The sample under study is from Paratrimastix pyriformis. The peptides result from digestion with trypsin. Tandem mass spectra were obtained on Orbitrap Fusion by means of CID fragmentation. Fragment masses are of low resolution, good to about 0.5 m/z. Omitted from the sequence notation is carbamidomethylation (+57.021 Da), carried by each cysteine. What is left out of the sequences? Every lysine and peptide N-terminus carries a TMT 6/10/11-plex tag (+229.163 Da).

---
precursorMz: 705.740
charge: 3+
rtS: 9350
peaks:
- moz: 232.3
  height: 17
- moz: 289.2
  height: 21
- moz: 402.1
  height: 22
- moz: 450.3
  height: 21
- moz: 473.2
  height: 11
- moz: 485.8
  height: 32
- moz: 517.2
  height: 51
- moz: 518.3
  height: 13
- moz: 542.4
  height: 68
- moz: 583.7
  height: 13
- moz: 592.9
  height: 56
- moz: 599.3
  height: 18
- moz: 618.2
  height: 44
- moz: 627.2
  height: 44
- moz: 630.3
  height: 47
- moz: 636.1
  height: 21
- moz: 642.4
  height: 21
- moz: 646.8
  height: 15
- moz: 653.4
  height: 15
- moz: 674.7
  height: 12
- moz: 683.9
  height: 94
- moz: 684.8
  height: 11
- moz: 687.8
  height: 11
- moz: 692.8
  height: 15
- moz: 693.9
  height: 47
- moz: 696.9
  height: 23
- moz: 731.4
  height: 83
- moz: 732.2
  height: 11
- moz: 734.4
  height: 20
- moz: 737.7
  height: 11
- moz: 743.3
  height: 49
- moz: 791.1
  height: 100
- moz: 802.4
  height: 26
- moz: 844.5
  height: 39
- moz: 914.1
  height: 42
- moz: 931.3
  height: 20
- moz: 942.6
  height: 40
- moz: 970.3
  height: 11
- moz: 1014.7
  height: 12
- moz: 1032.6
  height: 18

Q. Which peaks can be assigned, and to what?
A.
289.2,y(3)
402.1,y(4)
517.2,y(5)
630.3,y(6)
731.4,y(7)
844.5,y(8)
931.3,y(9)
1032.6,y(10)
737.7,y(14)^2+
642.4,b(4)
802.4,b(5)
450.3,b(6)^2+
485.8,b(7)^2+
542.4,b(8)^2+
592.9,b(9)^2+
692.8,b(11)^2+
743.3,b(12)^2+
914.1,b(15)^2+
942.6,b(16)^2+
627.2,b(10)-H2O^2+
683.9,b(11)-H2O^2+
734.4,b(12)-H2O^2+
791.1,b(13)-H2O^2+
518.3,y(5) iso1
732.2,y(7) iso1

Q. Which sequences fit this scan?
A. VTVICPALTSLTIDLGGR
Probability correct: 0.99